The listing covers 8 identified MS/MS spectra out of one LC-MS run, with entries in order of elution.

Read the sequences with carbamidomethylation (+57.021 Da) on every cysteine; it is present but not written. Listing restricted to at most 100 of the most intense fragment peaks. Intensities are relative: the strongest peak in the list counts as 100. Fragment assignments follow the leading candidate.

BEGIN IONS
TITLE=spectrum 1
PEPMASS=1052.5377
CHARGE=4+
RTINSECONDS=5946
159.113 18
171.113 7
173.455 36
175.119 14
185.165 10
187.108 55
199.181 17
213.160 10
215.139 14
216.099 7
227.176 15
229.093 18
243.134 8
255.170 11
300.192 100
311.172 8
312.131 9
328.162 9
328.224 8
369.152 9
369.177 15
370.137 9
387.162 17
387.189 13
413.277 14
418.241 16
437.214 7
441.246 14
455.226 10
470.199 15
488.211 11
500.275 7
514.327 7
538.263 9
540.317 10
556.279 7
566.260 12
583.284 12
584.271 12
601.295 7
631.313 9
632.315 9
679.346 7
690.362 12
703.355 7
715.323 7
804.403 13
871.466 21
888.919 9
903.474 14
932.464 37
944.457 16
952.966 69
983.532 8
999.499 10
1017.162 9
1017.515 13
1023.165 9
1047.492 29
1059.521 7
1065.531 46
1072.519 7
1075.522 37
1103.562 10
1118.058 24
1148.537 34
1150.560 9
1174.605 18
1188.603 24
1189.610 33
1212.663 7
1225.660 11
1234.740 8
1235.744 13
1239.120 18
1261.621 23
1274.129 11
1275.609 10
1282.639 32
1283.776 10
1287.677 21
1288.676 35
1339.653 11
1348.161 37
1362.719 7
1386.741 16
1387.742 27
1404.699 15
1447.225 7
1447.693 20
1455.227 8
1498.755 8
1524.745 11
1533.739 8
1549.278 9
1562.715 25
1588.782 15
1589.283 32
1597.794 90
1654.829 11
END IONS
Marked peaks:
* 418.241 = y3 +RDK
* 311.172 = y7 3+
* 952.966 = y16 2+
* 1118.058 = y19 2+ +TTK
* 1174.605 = y20 2+ +L
* 1239.120 = y21 2+ +E
* 1282.639 = y22 2+ +S
* 1348.161 = y23 2+ +M
* 1404.699 = y24 2+ +I
* 1455.227 = y25 2+ +T
* 1498.755 = y26 2+ +S
* 999.499 = y26 3+
* 1549.278 = y27 2+ +T
* 1597.794 = y28 2+ +P
* 1065.531 = y28 3+
* 187.108 = b2 +SV
* 300.192 = b3 +I
* 413.277 = b4 +I
* 514.327 = b5 +T
* 944.457 = y16-NH3 2+
* 1274.129 = y22-NH3 2+
* 1339.653 = y23-NH3 2+
* 1588.782 = y28-H2O 2+
* 1589.283 = y28-NH3 2+
* 159.113 = a2
* 328.224 = int. IIT
* 387.162 = int. DRD
* 387.189 = int. PTST
* 500.275 = int. PTSTI
* 583.284 = int. PGSVQN
* 631.313 = int. PTSTIM
Proposed sequence: SVIITGNNTIPTSTIMSELTTKPGSVQNYNNLREDRDK
Certainty: 90%
Other contenders: none found
PTMs: none | Theoretical neutral mass: 4206.1227 Da | Precursor error: -0.2 ppm | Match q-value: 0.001 | Observed mass: 4206.122 Da
Likely interfering peptide: IESDGNVVVLGDVNPSSMIR, 2+, precursor 1051.03. Ions: y1 175.119, b2 243.134, y6 690.362, b7 715.323, y7 804.403, y8 903.474, y10 1075.522, y11 1188.603, y12 1287.677, y13 1386.741

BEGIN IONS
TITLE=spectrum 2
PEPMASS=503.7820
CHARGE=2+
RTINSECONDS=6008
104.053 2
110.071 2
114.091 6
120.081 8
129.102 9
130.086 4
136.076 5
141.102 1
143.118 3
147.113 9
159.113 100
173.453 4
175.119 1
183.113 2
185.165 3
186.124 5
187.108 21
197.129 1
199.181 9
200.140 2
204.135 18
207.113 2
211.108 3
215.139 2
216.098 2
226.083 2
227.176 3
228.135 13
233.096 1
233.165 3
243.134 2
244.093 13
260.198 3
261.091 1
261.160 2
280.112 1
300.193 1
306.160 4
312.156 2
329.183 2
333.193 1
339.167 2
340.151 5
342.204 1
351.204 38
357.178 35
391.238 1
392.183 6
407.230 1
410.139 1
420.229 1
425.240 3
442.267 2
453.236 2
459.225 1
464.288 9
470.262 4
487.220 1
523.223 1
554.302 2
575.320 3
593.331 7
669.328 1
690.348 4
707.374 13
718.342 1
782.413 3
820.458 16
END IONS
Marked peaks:
* 147.113 = y1 +K
* 204.135 = y2 +G
* 351.204 = y3 +F
* 464.288 = y4 +I
* 593.331 = y5 +E
* 707.374 = y6 +N
* 820.458 = y7 +L
* 187.108 = b2 +SV
* 300.193 = b3 +L
* 129.102 = y1-H2O
* 130.086 = y1-NH3
* 186.124 = y2-H2O
* 333.193 = y3-H2O
* 575.320 = y5-H2O
* 690.348 = y6-NH3
* 159.113 = a2
* 200.140 = int. LN-CO
* 215.139 = int. EI-CO
* 216.098 = int. NE-CO
* 226.083 = int. NE-H2O
* 228.135 = int. LN
* 233.165 = int. IF-CO
* 243.134 = int. EI
* 244.093 = int. NE
* 261.160 = int. IF
* 339.167 = int. LNE-H2O
* 357.178 = int. LNE
* 470.262 = int. LNEI
* 120.081 = immonium F
Proposed sequence: SVLNEIFGK
Certainty: 99%
Other contenders: none found
PTMs: none | Theoretical neutral mass: 1005.5495 Da | Precursor error: -0.0 ppm | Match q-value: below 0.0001 | Observed mass: 1005.549 Da

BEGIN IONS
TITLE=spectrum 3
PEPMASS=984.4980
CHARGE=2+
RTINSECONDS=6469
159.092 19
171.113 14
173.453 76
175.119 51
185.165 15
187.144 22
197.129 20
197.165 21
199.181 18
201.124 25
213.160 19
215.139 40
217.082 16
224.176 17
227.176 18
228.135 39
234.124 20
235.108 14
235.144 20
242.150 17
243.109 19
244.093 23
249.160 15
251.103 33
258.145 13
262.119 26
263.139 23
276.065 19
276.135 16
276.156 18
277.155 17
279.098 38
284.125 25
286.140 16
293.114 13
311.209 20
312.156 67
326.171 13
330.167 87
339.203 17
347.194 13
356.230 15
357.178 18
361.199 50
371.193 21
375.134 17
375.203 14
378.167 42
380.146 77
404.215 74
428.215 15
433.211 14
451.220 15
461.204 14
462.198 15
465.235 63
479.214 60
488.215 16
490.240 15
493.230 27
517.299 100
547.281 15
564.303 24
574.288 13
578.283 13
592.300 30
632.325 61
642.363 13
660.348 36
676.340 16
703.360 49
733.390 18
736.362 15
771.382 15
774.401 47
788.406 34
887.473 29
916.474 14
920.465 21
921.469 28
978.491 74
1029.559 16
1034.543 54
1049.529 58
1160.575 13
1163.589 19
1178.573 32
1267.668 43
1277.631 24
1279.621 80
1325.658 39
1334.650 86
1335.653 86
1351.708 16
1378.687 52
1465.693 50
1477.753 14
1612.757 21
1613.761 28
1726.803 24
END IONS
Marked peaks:
* 175.119 = y1 +R
* 361.199 = y2 +W
* 490.240 = y3 +E
* 660.348 = y5 +GL
* 788.406 = y6 +Q
* 887.473 = y7 +V
* 1034.543 = y8 +F
* 1163.589 = y9 +E
* 1277.631 = y10 +N
* 1334.650 = y11 +G
* 1465.693 = y12 +M
* 1612.757 = y13 +F
* 1726.803 = y14 +N
* 356.230 = b3 +KLN
* 771.382 = y6-NH3
* 224.176 = b2-H2O
* 339.203 = b3-NH3
* 159.092 = immonium W
* 1335.653 = y11 isotope
* 1613.761 = y13 isotope
Proposed sequence: KLNFMGNEFVQGLEWR
Certainty: 99%
Other contenders: none found
PTMs: none | Theoretical neutral mass: 1966.9724 Da | Precursor error: +4.6 ppm | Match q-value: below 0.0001 | Observed mass: 1966.981 Da

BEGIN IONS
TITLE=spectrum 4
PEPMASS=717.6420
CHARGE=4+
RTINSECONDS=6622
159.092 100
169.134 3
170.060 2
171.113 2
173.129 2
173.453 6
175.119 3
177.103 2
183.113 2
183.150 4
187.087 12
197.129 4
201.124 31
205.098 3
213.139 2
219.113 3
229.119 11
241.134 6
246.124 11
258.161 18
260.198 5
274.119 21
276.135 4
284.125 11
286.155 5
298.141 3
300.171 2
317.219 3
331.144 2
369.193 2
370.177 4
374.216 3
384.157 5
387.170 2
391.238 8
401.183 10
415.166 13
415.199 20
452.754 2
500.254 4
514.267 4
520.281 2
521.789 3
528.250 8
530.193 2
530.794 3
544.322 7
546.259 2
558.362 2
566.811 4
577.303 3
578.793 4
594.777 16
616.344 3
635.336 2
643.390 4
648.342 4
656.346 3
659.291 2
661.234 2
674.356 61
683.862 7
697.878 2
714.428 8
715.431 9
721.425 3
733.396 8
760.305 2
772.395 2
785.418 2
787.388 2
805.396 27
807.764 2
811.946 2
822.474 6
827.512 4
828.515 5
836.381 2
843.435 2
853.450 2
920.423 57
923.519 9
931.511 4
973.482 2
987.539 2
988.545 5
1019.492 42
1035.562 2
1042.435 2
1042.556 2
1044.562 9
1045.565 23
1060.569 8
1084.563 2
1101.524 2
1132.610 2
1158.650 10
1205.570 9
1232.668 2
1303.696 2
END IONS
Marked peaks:
* 260.198 = y2 +IK
* 317.219 = y3 +G
* 558.362 = y6 +GAL
* 721.425 = y7 +Y
* 822.474 = y8 +T
* 923.519 = y9 +T
* 530.794 = y10 2+ +H
* 1232.668 = y12 +TA
* 1303.696 = y13 +A
* 807.764 = y23 3+
* 853.450 = y24 3+ +H
* 197.129 = b2 +VP
* 616.344 = b11 2+
* 697.878 = b12 2+ +Y
* 733.396 = b13 2+ +A
* 521.789 = y10-H2O 2+
* 643.390 = b6-H2O
* 169.134 = a2
Proposed sequence: VPLHTLRADIDYAVATAHTTYGALGIK
Certainty: 90%
Other contenders: none found
PTMs: none | Theoretical neutral mass: 2866.5341 Da | Precursor error: +1.7 ppm | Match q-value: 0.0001 | Observed mass: 2866.539 Da
Likely interfering peptide: DLWVDMPGEMLK, 2+, precursor 717.34. Ions: b2 229.119, y3 391.238, b3 415.199, b4 514.267, y4 520.281, y5 577.303, y6 674.356, y7 805.396, y8 920.423, y9 1019.492, y10 1205.570

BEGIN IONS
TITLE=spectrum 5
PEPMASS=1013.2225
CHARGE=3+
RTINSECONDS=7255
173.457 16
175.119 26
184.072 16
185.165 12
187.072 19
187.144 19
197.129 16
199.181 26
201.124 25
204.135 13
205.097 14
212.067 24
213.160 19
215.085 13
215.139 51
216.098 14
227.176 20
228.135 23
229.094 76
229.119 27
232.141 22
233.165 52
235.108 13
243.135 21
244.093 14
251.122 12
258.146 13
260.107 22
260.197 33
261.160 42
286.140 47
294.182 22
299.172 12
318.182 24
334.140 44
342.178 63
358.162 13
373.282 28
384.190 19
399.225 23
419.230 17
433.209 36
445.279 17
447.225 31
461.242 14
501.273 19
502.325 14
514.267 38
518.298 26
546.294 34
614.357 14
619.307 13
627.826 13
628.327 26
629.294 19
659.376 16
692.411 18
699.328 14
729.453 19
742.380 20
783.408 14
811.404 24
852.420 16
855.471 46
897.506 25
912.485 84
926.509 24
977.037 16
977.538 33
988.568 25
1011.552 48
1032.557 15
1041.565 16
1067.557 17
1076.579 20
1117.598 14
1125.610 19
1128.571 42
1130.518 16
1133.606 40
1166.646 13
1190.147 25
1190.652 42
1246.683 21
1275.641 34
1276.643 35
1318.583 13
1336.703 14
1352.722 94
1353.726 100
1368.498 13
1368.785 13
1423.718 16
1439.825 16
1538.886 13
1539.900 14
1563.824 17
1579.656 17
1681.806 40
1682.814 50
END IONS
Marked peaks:
* 260.197 = y2 +LK
* 373.282 = y3 +L
* 187.144 = y3 2+
* 502.325 = y4 +E
* 729.453 = y6 +NI
* 1368.785 = y12
* 1439.825 = y13 +A
* 1538.886 = y14 +V
* 977.037 = y18 2+
* 1076.579 = y20 2+ +AQ
* 1133.606 = y21 2+ +N
* 1190.147 = y22 2+ +L
* 1246.683 = y23 2+ +L
* 926.509 = y26 3+ +GEV
* 261.160 = b2 +IF
* 318.182 = b3 +G
* 447.225 = b4 +E
* 546.294 = b5 +V
* 659.376 = b6 +L
* 1032.557 = y19-NH3 2+
* 233.165 = a2
* 419.230 = a4
* 518.298 = a5
* 977.538 = y18 2+ isotope
* 1190.652 = y22 2+ isotope
* 1539.900 = y14 isotope
Proposed sequence: IFGEVLLNAQGEDIVAGIRTPDNIELLK
Certainty: 99%
Other contenders: none found
PTMs: none | Theoretical neutral mass: 3036.6496 Da | Precursor error: -1.3 ppm | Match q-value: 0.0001 | Observed mass: 3036.646 Da

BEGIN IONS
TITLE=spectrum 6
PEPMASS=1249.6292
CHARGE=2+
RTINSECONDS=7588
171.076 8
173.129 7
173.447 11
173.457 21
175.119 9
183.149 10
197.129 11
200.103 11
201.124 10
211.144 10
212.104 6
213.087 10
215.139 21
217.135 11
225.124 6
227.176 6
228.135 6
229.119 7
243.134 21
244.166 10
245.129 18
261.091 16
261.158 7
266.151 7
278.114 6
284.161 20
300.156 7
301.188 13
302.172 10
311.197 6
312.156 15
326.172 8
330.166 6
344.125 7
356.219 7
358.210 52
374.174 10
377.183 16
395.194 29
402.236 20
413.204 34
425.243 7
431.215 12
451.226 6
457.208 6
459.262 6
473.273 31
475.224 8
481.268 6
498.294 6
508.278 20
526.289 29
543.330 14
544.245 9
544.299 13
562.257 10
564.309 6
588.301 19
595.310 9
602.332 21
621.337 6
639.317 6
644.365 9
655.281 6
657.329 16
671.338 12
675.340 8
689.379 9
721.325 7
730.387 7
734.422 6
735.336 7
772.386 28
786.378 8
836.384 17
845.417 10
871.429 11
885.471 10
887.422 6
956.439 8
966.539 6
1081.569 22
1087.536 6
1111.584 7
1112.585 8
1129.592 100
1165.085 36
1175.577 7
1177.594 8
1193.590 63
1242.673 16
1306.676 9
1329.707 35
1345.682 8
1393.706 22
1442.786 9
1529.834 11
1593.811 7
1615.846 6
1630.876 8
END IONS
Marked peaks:
* 244.166 = y2 +PK
* 301.188 = y3 +G
* 402.236 = y4 +T
* 473.273 = y5 +A
* 588.301 = y6 +D
* 735.336 = y7 +M[Oxidation]
* 836.384 = y8 +T
* 1193.590 = y11 +PFI
* 1306.676 = y12 +L
* 1393.706 = y13 +S
* 1593.811 = y15 +SI
* 243.134 = b2 +EL
* 330.166 = b3 +S
* 431.215 = b4 +T
* 544.299 = b5 +L
* 675.340 = b6 +M
* 284.161 = y3-NH3
* 671.338 = y7-CH4SO
* 772.386 = y8-CH4SO
* 885.471 = y9-CH4SO
* 1129.592 = y11-CH4SO
* 1175.577 = y11-H2O
* 1242.673 = y12-CH4SO
* 1329.707 = y13-CH4SO
* 1442.786 = y14-CH4SO
* 1529.834 = y15-CH4SO
* 1630.876 = y16-CH4SO
* 225.124 = b2-H2O
* 312.156 = b3-H2O
* 413.204 = b4-H2O
* 526.289 = b5-H2O
* 657.329 = b6-H2O
* 786.378 = b7-H2O
* 887.422 = b8-H2O
* 1087.536 = b10-H2O
* 215.139 = a2
* 302.172 = a3
* 358.210 = int. LPF
* 374.174 = int. LME
* 459.262 = int. PFIT
* 475.224 = int. TLME
* 721.325 = int. PFITM[Oxidation]D
Proposed sequence: ELSTLMETSISLPFITM[Oxidation]DATGPK
Certainty: 99%
Other contenders: none found
PTMs: oxidation on M17 | Theoretical neutral mass: 2497.2332 Da | Precursor error: +4.3 ppm | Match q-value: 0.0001 | Observed mass: 2497.244 Da

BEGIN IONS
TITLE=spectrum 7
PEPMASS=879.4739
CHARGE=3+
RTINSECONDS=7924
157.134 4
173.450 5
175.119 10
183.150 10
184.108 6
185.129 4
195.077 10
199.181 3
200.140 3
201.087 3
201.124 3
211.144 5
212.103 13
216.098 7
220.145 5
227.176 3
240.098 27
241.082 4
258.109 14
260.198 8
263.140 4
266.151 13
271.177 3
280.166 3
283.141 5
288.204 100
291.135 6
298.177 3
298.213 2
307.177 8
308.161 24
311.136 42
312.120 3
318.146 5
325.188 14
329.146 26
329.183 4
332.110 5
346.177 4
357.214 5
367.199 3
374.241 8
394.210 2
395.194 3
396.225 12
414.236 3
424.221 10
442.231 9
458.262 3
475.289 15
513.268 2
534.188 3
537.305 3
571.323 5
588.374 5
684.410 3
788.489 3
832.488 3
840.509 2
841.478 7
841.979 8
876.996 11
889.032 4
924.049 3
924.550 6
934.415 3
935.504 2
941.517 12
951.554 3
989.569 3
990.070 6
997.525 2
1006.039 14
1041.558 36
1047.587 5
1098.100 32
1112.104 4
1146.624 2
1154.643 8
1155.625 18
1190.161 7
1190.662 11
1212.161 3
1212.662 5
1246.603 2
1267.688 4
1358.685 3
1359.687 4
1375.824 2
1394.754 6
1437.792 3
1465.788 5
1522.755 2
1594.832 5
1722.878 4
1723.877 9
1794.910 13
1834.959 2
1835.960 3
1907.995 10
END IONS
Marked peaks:
* 175.119 = y1 +R
* 288.204 = y2 +I
* 571.323 = y5 +PAD
* 684.410 = y6 +I
* 840.509 = y7 +R
* 841.478 = y16 2+
* 876.996 = y17 2+ +A
* 941.517 = y18 2+ +E
* 1006.039 = y19 2+ +E
* 1041.558 = y20 2+ +A
* 1098.100 = y21 2+ +I
* 1154.643 = y22 2+ +I
* 1190.161 = y23 2+ +A
* 258.109 = b2 +EQ
* 329.146 = b3 +A
* 442.231 = b4 +I
* 271.177 = y2-NH3
* 1267.688 = y11-NH3
* 1437.792 = y13-NH3
* 997.525 = y19-NH3 2+
* 240.098 = b2-H2O
* 241.082 = b2-NH3
* 311.136 = b3-H2O
* 312.120 = b3-NH3
* 424.221 = b4-H2O
* 537.305 = b5-H2O
* 414.236 = a4
* 157.134 = int. AI-CO
* 183.150 = int. IP-CO
* 185.129 = int. AI
* 199.181 = int. II-CO
* 201.087 = int. AE
* 211.144 = int. IP
* 227.176 = int. II
* 298.213 = int. AII
* 841.979 = y16 2+ isotope
* 1190.662 = y23 2+ isotope
Proposed sequence: EQAIIAEEAGAVAVMALERIPADIR
Certainty: 99%
Other contenders: none found
PTMs: none | Theoretical neutral mass: 2635.4003 Da | Precursor error: -0.2 ppm | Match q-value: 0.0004 | Observed mass: 2635.400 Da

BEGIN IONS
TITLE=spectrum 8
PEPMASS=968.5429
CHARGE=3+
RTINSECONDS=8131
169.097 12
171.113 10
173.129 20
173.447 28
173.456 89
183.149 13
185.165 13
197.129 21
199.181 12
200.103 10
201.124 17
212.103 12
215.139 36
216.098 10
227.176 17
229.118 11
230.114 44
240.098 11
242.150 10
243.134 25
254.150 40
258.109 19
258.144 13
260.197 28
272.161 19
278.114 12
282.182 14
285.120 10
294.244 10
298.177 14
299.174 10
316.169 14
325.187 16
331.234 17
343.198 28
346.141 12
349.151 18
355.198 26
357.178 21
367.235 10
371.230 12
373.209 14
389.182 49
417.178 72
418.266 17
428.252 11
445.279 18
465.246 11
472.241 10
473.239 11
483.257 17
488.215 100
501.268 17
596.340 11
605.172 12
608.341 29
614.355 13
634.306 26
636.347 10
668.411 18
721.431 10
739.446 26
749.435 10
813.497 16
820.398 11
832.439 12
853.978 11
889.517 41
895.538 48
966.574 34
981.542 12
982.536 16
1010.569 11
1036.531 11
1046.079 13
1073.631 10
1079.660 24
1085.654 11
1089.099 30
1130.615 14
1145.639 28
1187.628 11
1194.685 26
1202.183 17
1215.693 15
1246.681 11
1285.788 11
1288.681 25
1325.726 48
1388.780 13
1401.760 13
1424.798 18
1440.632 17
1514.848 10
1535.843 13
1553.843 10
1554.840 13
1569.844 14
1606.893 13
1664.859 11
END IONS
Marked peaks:
* 260.197 = y2 +LK
* 331.234 = y3 +A
* 445.279 = y4 +N
* 608.341 = y5 +Y
* 721.431 = y6 +I
* 889.517 = y8 +PA
* 1246.681 = y11 +DEL
* 1089.099 = y20 2+
* 1145.639 = y21 2+ +I
* 1202.183 = y22 2+ +I
* 272.161 = b3 +GTI
* 373.209 = b4 +T
* 501.268 = b5 +Q
* 614.355 = b6 +I
* 428.252 = y4-NH3
* 254.150 = b3-H2O
* 355.198 = b4-H2O
* 483.257 = b5-H2O
* 596.340 = b6-H2O
* 966.574 = b10-H2O
* 258.144 = int. SAV
* 282.182 = int. LPA
* 299.174 = int. NAL
* 325.187 = int. ITQ-H2O
* 343.198 = int. ITQ
* 349.151 = int. YNA
* 371.230 = int. ISAV
Proposed sequence: GTITQIISAVVDIAFKDELPAIYNALK
Certainty: 90%
Other contenders: none found
PTMs: none | Theoretical neutral mass: 2902.6056 Da | Precursor error: +0.5 ppm | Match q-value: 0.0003 | Observed mass: 2902.607 Da

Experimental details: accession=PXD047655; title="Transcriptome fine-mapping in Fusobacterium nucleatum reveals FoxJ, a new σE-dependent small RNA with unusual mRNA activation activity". The sample derives from Fusobacterium nucleatum subsp. nucleatum ATCC 23726. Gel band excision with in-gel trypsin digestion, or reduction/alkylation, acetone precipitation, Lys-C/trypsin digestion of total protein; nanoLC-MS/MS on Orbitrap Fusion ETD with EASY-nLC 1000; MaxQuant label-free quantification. Sample details: strain: ATCC 23726; material: cells; genome: NZ_CP028109.1. The digest was prepared with trypsin. Data were collected with HCD fragmentation on Orbitrap Fusion.